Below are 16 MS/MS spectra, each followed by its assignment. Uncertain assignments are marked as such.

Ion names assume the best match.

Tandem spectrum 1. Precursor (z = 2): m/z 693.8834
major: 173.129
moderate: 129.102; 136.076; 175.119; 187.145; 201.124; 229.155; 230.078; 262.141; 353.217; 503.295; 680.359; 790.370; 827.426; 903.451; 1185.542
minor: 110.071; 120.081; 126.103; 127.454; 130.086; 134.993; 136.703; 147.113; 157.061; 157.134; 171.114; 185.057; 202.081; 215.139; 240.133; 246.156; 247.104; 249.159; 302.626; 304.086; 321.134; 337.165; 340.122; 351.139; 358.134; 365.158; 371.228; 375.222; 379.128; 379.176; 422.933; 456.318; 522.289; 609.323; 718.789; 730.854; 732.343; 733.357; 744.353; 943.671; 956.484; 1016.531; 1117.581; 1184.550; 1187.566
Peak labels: 175.119 = y1 +R, 503.295 = y5, 733.357 = y7 +S(fo)D, 790.370 = y8 +G, 903.451 = y9 +L, 1016.531 = y10 +L, 1117.581 = y11 +T, 171.114 = b2 +IG, 371.228 = b4 +VT, 353.217 = b4-H2O
Top candidate: IGVTLLGS(fo)DGTGIR
Posterior probability: 85%
Alternative assignments: none close
PTMs: formylation on S8; Mass error: +0.6 ppm; Protein match: PLAT domain-containing protein (LOC100841793, I1IYE3); Location: 61-74; Species: Brachypodium distachyon

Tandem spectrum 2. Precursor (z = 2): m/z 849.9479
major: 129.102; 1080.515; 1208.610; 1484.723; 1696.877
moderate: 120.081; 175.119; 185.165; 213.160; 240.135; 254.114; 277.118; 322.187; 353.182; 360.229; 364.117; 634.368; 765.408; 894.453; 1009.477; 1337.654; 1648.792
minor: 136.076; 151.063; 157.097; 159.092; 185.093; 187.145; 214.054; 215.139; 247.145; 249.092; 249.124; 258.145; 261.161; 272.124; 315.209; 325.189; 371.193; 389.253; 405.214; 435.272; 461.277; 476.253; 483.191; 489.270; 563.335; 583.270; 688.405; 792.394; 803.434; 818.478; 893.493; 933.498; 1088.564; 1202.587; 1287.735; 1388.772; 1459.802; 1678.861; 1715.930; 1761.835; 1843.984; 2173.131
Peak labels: 175.119 = y1 +R, 322.187 = y2 +F, 435.272 = y3 +I, 563.335 = y4 +Q, 634.368 = y5 +A, 765.408 = y6 +M, 894.453 = y7 +E, 1009.477 = y8 +D, 1080.515 = y9 +A, 1208.610 = y10 +K, 1337.654 = y11 +E, 1484.723 = y12 +F, 792.394 = y13^2 +V, 213.160 = b2 +LV, 360.229 = b3 +F, 489.270 = b4 +E, 688.405 = b6 +KA, 803.434 = b7 +D, 185.165 = a2, 461.277 = a4, 1696.877 = p, 240.135 = int EK-H2O, 247.145 = int VF, 249.124 = int FE-CO, 258.145 = int EK, 261.161 = int IF, 277.118 = int FE, 405.214 = int FEK, 476.253 = int FEKA, 120.081 = F immonium
Top candidate: LVFEKADEMAQIFR as its M+2 isotope
Posterior probability: 90%
Alternative assignments: none close
PTMs: none; Protein match: Small ribosomal subunit protein bS1c (LOC100823611, I1H638); Location: 337-350; Species: Brachypodium distachyon

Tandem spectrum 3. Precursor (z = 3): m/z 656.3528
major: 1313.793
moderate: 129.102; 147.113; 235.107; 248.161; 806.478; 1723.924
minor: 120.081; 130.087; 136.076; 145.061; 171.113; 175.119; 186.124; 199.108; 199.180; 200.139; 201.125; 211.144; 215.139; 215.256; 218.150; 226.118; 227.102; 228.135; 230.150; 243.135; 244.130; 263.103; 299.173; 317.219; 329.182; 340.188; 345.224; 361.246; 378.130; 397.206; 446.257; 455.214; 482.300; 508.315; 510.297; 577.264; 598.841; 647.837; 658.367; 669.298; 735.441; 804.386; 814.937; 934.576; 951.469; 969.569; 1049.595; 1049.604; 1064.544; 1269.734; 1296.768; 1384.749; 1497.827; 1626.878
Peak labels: 147.113 = y1 +K, 218.150 = y2 +A, 1384.749 = y13, 1497.827 = y14 +L, 1626.878 = y15 +E, 1723.924 = y16 +P, 145.061 = b2 +SG, 244.130 = b3 +V, 129.102 = y1-H2O, 130.087 = y1-NH3, 200.139 = y2-H2O, 201.125 = y2-NH3, 329.182 = y3-H2O, 226.118 = b3-H2O, 340.188 = int PEL, 455.214 = int PELD
Top candidate: SGVPELDTSPSRPALLEAK
Posterior probability: 90%
Alternative assignments: none close
PTMs: none; Mass error: -0.3 ppm; Protein match: 2-carboxy-D-arabinitol-1-phosphatase (BRADI_4g39570v3, I1ITE0); Location: 31-49; Species: Brachypodium distachyon

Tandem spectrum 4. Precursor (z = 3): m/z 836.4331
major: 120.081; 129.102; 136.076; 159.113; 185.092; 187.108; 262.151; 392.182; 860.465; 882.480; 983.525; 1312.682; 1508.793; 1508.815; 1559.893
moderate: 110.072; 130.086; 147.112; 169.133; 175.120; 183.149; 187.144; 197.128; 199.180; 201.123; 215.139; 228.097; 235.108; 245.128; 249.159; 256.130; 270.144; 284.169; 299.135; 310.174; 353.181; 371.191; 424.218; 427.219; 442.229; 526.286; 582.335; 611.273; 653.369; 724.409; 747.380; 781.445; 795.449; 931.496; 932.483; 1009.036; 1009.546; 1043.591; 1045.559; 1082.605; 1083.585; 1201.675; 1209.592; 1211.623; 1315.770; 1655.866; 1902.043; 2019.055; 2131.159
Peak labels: 147.112 = y1 +K, 284.169 = y2 +H, 582.335 = y5 +ANL, 653.369 = y6 +A, 724.409 = y7 +A, 795.449 = y8 +A, 882.480 = y9 +S, 983.525 = y10 +T, 1082.605 = y11 +V, 1211.623 = y12 +E, 1312.682 = y13 +T, 1508.815 = y15 +PV, 1655.866 = y16 +F, 187.108 = b2 +SV, 129.102 = y1-H2O, 130.086 = y1-NH3, 270.144 = b3-H2O, 371.191 = b4-H2O, 442.229 = b5-H2O, 159.113 = a2, 169.133 = int PV-CO, 197.128 = int PV, 201.123 = int VT, 235.108 = int AY, 245.128 = int FP, 392.182 = int YLD, 427.219 = int PVTE, 526.286 = int PVTEV, 110.072 = H immonium, 120.081 = F immonium, 136.076 = Y immonium
Top candidate: SVTTAYLDFPVTEVTSAAAANLHK as its M+1 isotope
Posterior probability: 99%
Alternative assignments: none close
PTMs: none; Protein match: Subtilisin-like protease (LOC100841780, I1GMZ8); Location: 468-491; Species: Brachypodium distachyon

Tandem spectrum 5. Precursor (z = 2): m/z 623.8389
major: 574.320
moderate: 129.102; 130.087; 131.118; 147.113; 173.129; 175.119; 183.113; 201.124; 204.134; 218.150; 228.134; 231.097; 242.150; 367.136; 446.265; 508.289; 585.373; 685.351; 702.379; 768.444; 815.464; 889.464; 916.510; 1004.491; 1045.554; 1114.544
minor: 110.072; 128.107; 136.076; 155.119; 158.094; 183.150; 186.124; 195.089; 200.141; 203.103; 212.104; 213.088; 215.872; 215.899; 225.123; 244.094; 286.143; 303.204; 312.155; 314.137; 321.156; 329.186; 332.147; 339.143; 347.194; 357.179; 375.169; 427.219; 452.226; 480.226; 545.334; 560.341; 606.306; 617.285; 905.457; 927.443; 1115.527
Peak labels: 147.113 = y1 +K, 574.320 = y6, 702.379 = y7 +Q, 815.464 = y8 +L, 916.510 = y9 +T, 1045.554 = y10 +E, 201.124 = b2 +VT, 129.102 = y1-H2O, 130.087 = y1-NH3, 685.351 = y7-NH3, 183.113 = b2-H2O, 312.155 = b3-H2O, 173.129 = a2, 314.137 = int TET-H2O, 332.147 = int TET
Top candidate: VTETLQPGSSVK as its M+1 isotope
Posterior probability: 99%
Alternative assignments: none close
PTMs: none; Protein match: peptidylprolyl isomerase (LOC100843542, I1GYS7); Location: 76-87; Species: Brachypodium distachyon

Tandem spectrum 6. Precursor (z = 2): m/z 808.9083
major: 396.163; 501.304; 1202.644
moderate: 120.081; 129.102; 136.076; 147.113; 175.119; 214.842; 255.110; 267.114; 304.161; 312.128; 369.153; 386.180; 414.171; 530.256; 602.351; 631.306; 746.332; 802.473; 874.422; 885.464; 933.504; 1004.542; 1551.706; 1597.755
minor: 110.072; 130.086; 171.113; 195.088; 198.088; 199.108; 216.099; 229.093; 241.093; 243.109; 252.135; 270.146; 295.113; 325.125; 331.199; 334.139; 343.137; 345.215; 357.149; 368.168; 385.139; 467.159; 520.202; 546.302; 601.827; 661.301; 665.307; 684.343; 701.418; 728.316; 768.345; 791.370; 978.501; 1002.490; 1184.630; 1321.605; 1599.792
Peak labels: 147.113 = y1 +K, 501.304 = y5, 602.351 = y6 +T, 701.418 = y7 +V, 802.473 = y8 +T, 933.504 = y9 +M, 1004.542 = y10 +A, 1202.644 = y12 +PT, 601.827 = y12^2, 229.093 = b4, 343.137 = b6 +GG, 414.171 = b7 +A, 129.102 = y1-H2O, 130.086 = y1-NH3, 1184.630 = y12-H2O, 325.125 = b6-H2O, 396.163 = b7-H2O, 665.307 = b10-H2O, 386.180 = a7, 171.113 = int PT-CO, 199.108 = int PT, 243.109 = int GGGA, 252.135 = int APT-H2O, 270.146 = int APT
Top candidate: GGGGGGAPTAMTVTPGTVK as its M+1 isotope
Posterior probability: 99%
Alternative assignments: none close
PTMs: none; Protein match: Peptide deformylase (LOC100829595, I1HNK3); Location: 56-74; Species: Brachypodium distachyon

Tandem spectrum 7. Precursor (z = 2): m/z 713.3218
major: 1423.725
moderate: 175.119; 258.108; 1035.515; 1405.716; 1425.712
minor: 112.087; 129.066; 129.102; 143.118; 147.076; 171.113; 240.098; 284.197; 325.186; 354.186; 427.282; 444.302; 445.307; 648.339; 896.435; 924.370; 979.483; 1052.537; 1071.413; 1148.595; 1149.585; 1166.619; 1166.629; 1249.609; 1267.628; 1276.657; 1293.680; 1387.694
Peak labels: 924.370 = y9, 1071.413 = y10 +M(ox), 171.113 = b2 +GI, 284.197 = b3 +L, 129.102 = y1-H2O, 143.118 = a2
Top candidate: GILAM(ox)DESNATCGK
Posterior probability: 85%
Alternative assignments: none close
PTMs: oxidation on M5; Mass error: +1.0 ppm; Protein match: Fructose-bisphosphate aldolase (LOC100836194, I1IN47); Location: 58-71; Species: Brachypodium distachyon

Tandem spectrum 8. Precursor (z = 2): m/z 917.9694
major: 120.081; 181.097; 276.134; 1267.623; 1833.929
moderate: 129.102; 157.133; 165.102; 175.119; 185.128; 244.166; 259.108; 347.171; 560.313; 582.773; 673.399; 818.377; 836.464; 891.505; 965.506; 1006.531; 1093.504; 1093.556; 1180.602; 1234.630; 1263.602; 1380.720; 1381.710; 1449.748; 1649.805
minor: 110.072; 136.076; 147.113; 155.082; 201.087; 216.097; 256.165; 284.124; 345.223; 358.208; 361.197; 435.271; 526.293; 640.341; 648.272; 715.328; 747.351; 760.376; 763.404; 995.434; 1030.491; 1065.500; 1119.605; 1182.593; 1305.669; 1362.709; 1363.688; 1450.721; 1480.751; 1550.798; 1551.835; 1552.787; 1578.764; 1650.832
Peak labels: 175.119 = y1 +R, 435.271 = y3 +FL, 763.404 = y6 +AQE, 891.505 = y7 +K, 1006.531 = y8 +D, 1119.605 = y9 +I, 560.313 = y9^2, 1234.630 = y10 +D, 1305.669 = y11 +A, 1362.709 = y12 +G, 1449.748 = y13 +S, 1578.764 = y14 +E, 1649.805 = y15 +A, 185.128 = b2 +AL, 256.165 = b3 +A, 715.328 = b8, 157.133 = a2, 1833.929 = p, 216.097 = int SGA, 120.081 = F immonium
Top candidate: ALAESGADIDKAQEFLR as its M+1 isotope
Posterior probability: 99%
Alternative assignments: none close
PTMs: none; Protein match: Elongation factor Ts, mitochondrial (LOC100836461, I1HXX8); Location: 548-564; Species: Brachypodium distachyon

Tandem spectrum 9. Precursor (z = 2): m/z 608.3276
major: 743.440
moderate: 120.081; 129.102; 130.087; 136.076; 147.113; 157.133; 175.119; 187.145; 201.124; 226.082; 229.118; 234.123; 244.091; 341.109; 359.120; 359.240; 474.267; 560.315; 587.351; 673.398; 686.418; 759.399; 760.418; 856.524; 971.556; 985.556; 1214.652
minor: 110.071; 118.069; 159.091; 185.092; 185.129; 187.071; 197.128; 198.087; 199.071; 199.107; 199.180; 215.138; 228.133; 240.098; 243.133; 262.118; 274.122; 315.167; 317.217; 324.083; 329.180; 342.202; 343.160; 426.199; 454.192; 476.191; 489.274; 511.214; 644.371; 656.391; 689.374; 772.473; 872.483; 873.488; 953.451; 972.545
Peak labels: 175.119 = y1 +R, 359.240 = y3 +LA, 474.267 = y4 +D, 587.351 = y5 +L, 686.418 = y6 +V, 743.440 = y7 +G, 856.524 = y8 +L, 971.556 = y9 +D, 244.091 = b2 +EN, 359.120 = b3 +D, 226.082 = b2-H2O, 341.109 = b3-H2O, 454.192 = b4-H2O, 511.214 = b5-H2O, 157.133 = int LA-CO, 185.129 = int LA, 201.124 = int DL-CO, 229.118 = int DL, 342.202 = int LDL, 343.160 = int NDL
Top candidate: ENDLGVLDLAR as its M+1 isotope
Posterior probability: 90%
Alternative assignments: none close
PTMs: none; Protein match: Cysteine proteinase inhibitor (LOC100841412, I1HSK6); Location: 52-62; Species: Brachypodium distachyon

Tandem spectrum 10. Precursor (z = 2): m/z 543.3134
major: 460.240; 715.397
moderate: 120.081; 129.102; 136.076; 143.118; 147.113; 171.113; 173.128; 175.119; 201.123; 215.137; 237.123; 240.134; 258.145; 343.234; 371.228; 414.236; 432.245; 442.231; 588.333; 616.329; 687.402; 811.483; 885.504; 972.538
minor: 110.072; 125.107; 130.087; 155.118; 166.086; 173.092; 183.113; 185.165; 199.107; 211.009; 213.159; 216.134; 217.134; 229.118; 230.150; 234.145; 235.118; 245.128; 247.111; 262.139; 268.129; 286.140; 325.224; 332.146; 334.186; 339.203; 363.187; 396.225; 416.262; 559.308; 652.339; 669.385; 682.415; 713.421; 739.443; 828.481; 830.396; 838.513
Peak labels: 147.113 = y1 +K, 234.145 = y2 +S, 363.187 = y3 +T(fo), 460.240 = y4 +P, 559.308 = y5 +V, 616.329 = y6 +G, 715.397 = y7 +V, 828.481 = y8 +I, 885.504 = y9 +G, 972.538 = y10 +S, 201.123 = b2 +LS, 258.145 = b3 +G, 371.228 = b4 +I, 129.102 = y1-H2O, 130.087 = y1-NH3, 216.134 = y2-H2O, 442.231 = y4-H2O, 183.113 = b2-H2O, 240.134 = b3-H2O, 173.128 = a2, 230.150 = a3, 343.234 = a4, 143.118 = int GI-CO, 171.113 = int GI, 185.165 = int IV-CO, 213.159 = int IV
Top candidate: LSGIVGVPT(fo)SK
Posterior probability: 65%
Alternative assignments: LSGIVGVPTS(fo)K, 25%
These differ only in where the modification sits.
Protein match: ribose-5-phosphate isomerase (LOC100840549, I1H368); Location: 93-103; Species: Brachypodium distachyon

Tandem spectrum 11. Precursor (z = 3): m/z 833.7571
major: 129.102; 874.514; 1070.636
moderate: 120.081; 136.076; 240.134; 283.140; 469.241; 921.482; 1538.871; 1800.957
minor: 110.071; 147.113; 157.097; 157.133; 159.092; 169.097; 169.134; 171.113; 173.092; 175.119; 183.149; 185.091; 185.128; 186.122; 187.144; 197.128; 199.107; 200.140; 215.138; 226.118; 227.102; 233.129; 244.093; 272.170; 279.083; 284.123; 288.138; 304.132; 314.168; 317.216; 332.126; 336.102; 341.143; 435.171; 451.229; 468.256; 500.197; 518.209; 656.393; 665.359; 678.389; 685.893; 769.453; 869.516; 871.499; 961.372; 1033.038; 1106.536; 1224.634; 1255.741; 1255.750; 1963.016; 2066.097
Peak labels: 175.119 = y1 +R, 678.389 = y6, 874.514 = y8 +PV, 1070.636 = y10 +PV, 1255.750 = y12 +GK, 685.893 = y13^2 +N(deam), 1538.871 = y15 +PA, 1800.957 = y17 +FD, 1033.038 = y19^2 +TY, 157.097 = b2 +VG, 288.138 = b3 +M, 435.171 = b4 +M(ox), 961.372 = b8, 518.209 = b5-H2O, 129.102 = a2, 169.097 = int PA, 169.134 = int PV-CO, 186.122 = int GK, 197.128 = int PV, 244.093 = int AN(deam)G, 279.083 = int MM(ox), 284.123 = int DPA, 336.102 = int GMM(ox), 341.143 = int PAN(deam)G, 469.241 = int PAN(deam)GK, 120.081 = F immonium, 136.076 = Y immonium
Top candidate: VGMM(ox)TYFDPAN(deam)GKPVPVTVVGFR
Posterior probability: 90%
Alternative assignments: none close
PTMs: oxidation on M4 and deamidation on N11; Mass error: +6.3 ppm; Protein match: Large ribosomal subunit protein uL3c (LOC100835651, A0A0Q3J4F2); Location: 48-70; Species: Brachypodium distachyon

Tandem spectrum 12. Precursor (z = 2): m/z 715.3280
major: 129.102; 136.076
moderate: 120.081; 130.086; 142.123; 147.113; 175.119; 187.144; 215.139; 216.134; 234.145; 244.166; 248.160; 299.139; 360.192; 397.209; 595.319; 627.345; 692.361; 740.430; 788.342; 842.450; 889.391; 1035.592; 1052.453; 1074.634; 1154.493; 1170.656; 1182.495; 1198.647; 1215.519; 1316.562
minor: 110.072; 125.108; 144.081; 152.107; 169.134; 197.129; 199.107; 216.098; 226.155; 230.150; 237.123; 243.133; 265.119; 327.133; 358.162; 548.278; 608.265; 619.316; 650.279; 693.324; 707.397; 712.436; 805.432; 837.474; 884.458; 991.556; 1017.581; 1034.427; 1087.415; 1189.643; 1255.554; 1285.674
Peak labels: 147.113 = y1 +K, 248.160 = y2 +T, 788.342 = y6, 889.391 = y7 +T, 1052.453 = y8 +Y, 1215.519 = y9 +Y, 608.265 = y9^2, 1316.562 = y10 +T, 215.139 = b2 +LT, 1182.495 = b9, 129.102 = y1-H2O, 130.086 = y1-NH3, 230.150 = y2-H2O, 650.279 = y10-NH3^2, 197.129 = b2-H2O, 360.192 = b3-H2O, 187.144 = a2, 199.107 = int TP, 237.123 = int TY-CO, 265.119 = int TY, 299.139 = int YY-CO, 327.133 = int YY, 136.076 = Y immonium
Top candidate: LTYYTPEYETK, carrying a sodium ion in place of a proton (+21.982 Da) at an undetermined site
Posterior probability: 90%
Alternative assignments: none close

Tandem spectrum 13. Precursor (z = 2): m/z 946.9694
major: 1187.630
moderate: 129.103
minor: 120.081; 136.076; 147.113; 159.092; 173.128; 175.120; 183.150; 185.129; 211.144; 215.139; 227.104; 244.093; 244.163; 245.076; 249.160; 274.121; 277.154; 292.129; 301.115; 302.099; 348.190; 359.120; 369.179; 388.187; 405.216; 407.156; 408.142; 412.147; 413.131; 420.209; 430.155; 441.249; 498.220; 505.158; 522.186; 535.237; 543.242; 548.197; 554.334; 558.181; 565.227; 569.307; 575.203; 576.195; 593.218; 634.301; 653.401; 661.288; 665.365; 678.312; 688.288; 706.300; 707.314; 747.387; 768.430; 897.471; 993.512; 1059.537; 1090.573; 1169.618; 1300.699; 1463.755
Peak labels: 147.113 = y1 +K, 420.209 = y4 +ESG, 535.237 = y5 +D, 634.301 = y6 +V, 747.387 = y7 +I, 993.512 = y9 +FV, 1090.573 = y10 +P, 1187.630 = y11 +P, 1300.699 = y12 +L, 1463.755 = y13 +Y, 302.099 = b3 +AN(deam)D, 430.155 = b4 +Q, 593.218 = b5 +Y, 706.300 = b6 +L, 129.103 = y1-H2O, 1169.618 = y11-H2O, 412.147 = b4-H2O, 413.131 = b4-NH3, 575.203 = b5-H2O, 576.195 = b5-NH3, 688.288 = b6-H2O, 183.150 = int LP-CO, 211.144 = int LP, 244.093 = int DQ, 245.076 = int DE, 249.160 = int YL-CO, 277.154 = int YL, 292.129 = int QY, 359.120 = int N(deam)DQ, 407.156 = int DQY, 441.249 = int PPFV, 554.334 = int PPFVI, 653.401 = int PPFVIV, 120.081 = F immonium, 136.076 = Y immonium
Top candidate: AN(deam)DQYLPPFVIVDESGK
Posterior probability: 85%
Alternative assignments: ANDQ(deam)YLPPFVIVDESGK, 10%
These differ only in where the modification sits.
PTMs: deamidation on N2; Mass error: +2.1 ppm

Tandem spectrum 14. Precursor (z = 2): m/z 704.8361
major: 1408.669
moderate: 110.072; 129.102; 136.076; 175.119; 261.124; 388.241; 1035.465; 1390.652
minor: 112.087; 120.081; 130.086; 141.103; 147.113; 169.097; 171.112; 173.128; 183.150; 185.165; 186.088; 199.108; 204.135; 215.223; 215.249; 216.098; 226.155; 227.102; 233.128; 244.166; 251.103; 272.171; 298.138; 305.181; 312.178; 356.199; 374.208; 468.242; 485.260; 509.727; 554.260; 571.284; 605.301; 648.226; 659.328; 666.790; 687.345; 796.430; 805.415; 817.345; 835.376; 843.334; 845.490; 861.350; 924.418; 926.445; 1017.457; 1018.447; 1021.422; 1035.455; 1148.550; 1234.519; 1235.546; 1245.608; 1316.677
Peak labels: 175.119 = y1 +R, 388.241 = y3 +GR, 1035.465 = y9, 1148.550 = y10 +I, 1245.608 = y11 +P, 261.124 = b2 +YP, 374.208 = b3 +I, 1021.422 = b9, 485.260 = y4-H2O, 1017.457 = y9-H2O, 1018.447 = y9-NH3, 509.727 = y9-NH3^2, 356.199 = b3-H2O, 233.128 = a2, 1408.669 = p, 648.226 = int PSSTC(cam)N(deam), 112.087 = R-NH3 immonium, 136.076 = Y immonium
Top candidate: YPIPSSTC(cam)N(deam)GRR
Posterior probability: 70%
Alternative assignments: none close

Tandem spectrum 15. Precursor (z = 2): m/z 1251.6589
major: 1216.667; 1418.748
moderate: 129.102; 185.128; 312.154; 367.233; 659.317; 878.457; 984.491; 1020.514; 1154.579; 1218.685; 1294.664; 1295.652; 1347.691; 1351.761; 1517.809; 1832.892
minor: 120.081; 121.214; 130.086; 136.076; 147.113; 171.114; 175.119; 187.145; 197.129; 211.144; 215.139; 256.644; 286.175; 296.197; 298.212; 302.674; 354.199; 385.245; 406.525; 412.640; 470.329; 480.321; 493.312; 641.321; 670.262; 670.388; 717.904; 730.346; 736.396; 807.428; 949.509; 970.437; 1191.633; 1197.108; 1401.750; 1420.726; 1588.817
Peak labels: 147.113 = y1 +K, 493.312 = y4 +AFK, 736.396 = y6 +NE, 807.428 = y7 +A, 949.509 = y9 +AA, 1216.667 = y12 +PVA, 1347.691 = y13 +M, 1418.748 = y14 +A, 1517.809 = y15 +V, 185.128 = b2 +LA, 298.212 = b3 +L, 385.245 = b4 +S, 984.491 = b10, 129.102 = y1-H2O, 130.086 = y1-NH3, 367.233 = b4-H2O, 480.321 = b5-H2O, 171.114 = int LG, 197.129 = int PV, 120.081 = F immonium
Top candidate: LALSLGDENAVAMPVAAAANEAFKK as its M+1 isotope
Posterior probability: 99%
Alternative assignments: none close
PTMs: none; Protein match: 6-phosphogluconate dehydrogenase NADP-binding domain-containing protein (LOC100821332, I1IAM3); Location: 242-266; Species: Brachypodium distachyon

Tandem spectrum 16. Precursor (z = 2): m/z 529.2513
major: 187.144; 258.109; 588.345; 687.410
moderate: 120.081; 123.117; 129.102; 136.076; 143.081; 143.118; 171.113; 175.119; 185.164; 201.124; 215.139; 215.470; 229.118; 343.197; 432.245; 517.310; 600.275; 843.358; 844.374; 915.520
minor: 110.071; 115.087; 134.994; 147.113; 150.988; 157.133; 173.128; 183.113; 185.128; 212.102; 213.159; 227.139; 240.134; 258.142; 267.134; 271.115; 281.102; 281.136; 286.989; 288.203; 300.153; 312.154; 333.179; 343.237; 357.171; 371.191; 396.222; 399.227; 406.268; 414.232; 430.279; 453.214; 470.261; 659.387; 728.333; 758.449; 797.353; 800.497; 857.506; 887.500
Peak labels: 175.119 = y1 +R, 453.214 = y3 +YS(fo), 600.275 = y4 +F, 728.333 = y5 +Q, 843.358 = y6 +D, 215.139 = b2 +TL, 312.154 = b3-H2O, 187.144 = a2, 120.081 = F immonium, 136.076 = Y immonium
Top candidate: TLDQFYS(fo)R
Posterior probability: 75%
Alternative assignments: none close

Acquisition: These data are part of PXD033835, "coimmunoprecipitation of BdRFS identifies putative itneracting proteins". Organism of origin: Brachypodium distachyon. Co-IP eluates run briefly on 12.5% SDS-PAGE, excised as single band, reduced, alkylated, in-gel trypsin digested; nanoLC on C18 PepMap 25 cm, 30 min gradient; Q Exactive HF-X top-15 DDA with HCD. The protease used was trypsin. Fragments with a clear isotope pattern were recalculated as singly charged ions.